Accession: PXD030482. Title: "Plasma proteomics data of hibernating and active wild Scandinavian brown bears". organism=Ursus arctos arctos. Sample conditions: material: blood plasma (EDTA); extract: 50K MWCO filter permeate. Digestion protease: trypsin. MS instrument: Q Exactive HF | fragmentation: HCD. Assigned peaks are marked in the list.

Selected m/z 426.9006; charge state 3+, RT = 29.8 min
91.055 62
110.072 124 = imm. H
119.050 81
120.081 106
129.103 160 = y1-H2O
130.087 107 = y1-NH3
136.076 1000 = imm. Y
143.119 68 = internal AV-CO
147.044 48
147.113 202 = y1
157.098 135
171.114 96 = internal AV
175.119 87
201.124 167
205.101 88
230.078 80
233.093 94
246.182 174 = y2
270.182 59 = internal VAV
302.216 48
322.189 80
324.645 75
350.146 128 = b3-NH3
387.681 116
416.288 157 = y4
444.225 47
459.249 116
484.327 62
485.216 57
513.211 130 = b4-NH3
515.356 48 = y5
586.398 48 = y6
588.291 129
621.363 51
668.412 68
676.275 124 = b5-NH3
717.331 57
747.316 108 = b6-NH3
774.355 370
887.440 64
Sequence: QTHYYAVAVVK
Reliability: 99%
Calculated mass: 1277.6768 Da
Mass error: +2.5 ppm
Intensity explained: 54%
Measured neutral mass: 1277.680 Da